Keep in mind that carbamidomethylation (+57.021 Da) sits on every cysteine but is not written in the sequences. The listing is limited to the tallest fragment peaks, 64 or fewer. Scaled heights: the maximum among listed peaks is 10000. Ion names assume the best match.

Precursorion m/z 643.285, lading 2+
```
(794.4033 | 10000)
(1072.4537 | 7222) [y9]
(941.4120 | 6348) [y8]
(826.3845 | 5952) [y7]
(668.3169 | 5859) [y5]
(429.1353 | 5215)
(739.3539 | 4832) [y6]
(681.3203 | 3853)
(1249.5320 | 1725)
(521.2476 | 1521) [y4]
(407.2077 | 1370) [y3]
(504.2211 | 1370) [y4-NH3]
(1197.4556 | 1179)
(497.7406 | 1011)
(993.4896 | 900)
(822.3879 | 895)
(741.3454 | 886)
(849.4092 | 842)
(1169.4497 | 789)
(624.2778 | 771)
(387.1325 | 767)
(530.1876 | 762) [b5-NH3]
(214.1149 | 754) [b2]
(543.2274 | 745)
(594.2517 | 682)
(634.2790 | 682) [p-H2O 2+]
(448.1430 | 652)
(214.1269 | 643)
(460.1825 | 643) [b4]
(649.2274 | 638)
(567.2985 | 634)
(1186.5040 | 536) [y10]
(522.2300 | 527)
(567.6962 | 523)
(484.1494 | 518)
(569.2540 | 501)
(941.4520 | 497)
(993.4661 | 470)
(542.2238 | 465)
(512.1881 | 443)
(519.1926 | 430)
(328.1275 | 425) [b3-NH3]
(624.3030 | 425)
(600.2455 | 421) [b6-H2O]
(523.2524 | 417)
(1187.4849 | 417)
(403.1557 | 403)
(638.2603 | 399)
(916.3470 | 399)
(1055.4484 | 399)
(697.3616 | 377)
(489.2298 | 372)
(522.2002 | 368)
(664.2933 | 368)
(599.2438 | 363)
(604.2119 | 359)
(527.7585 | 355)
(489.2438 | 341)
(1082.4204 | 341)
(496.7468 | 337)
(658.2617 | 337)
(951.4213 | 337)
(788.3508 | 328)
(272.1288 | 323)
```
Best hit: VNMDSAFNMTR
ID confidence: 99%
Alternatives: none close
PTMs: none
Formula: C52H84N16O18S2
Calculated monoisotopic mass: 1284.5591 Da
Organism: Caulobacter vibrioides
Observed mass: 1284.555 Da
Order not fixed by the main ion series: M9-R11

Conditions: The origin of the sample is Caulobacter vibrioides NA1000. Experimental condition: strain: NA1000; medium: PYE. Cleaved with trypsin. Spectrometer: timsTOF Pro.